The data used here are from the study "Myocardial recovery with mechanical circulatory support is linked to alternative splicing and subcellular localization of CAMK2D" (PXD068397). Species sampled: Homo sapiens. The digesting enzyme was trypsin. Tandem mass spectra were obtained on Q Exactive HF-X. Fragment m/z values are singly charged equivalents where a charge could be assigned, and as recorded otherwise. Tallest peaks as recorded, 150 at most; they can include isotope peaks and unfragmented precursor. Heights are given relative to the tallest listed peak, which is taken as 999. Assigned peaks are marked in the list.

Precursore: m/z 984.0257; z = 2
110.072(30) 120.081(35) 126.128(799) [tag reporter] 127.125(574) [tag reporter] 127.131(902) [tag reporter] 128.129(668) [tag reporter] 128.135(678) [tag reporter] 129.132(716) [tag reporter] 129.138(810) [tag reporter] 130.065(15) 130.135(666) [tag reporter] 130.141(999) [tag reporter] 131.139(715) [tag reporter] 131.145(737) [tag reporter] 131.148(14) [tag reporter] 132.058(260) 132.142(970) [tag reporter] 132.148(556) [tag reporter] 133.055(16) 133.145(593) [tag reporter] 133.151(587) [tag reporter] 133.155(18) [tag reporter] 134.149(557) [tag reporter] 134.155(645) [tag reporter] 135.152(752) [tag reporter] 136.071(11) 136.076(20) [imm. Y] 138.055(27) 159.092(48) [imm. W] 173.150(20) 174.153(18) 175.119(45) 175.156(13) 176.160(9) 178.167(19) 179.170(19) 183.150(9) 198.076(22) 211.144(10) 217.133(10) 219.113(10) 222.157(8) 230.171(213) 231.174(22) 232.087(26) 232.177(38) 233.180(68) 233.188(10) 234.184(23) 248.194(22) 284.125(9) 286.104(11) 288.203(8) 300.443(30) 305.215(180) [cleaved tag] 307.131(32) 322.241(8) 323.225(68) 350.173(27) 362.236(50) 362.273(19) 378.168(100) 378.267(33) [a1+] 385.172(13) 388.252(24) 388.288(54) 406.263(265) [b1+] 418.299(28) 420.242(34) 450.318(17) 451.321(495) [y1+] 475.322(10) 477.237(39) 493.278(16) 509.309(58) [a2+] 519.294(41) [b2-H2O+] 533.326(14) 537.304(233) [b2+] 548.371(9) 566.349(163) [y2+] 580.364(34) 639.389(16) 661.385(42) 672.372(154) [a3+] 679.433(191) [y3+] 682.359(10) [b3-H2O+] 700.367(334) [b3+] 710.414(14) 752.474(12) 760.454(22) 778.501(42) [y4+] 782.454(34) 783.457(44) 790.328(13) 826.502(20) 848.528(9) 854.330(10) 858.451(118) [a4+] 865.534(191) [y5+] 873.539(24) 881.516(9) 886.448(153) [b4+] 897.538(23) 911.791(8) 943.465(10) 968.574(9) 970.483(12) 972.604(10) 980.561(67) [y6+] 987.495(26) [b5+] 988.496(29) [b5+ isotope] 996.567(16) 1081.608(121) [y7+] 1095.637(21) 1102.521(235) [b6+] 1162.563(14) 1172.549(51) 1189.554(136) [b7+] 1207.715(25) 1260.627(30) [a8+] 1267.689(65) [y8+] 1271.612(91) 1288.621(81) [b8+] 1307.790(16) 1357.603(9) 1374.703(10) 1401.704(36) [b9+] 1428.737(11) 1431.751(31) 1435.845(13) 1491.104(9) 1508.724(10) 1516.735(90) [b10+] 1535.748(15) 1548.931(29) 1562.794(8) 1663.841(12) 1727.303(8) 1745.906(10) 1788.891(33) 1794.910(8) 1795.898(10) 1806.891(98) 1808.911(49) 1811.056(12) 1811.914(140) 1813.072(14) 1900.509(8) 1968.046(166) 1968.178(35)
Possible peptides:
1. [TMTpro]-TMYWTDSVLDK[TMTpro] - almost certain, 99%
Elemental formula: C77[13C]14H141N15[15N]4O26S
Calculated mass: 1966.0367 Da
Precursor error: +0.1 ppm
Explained intensity: 85%
Backbone bonds with an ion: 10 of 10
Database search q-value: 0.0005
Source protein: Nidogen-2 (NID2, Q14112)
Location: 1199-1209
Species: Homo sapiens
Neutral mass: 1966.037 Da
Order taken from the database: none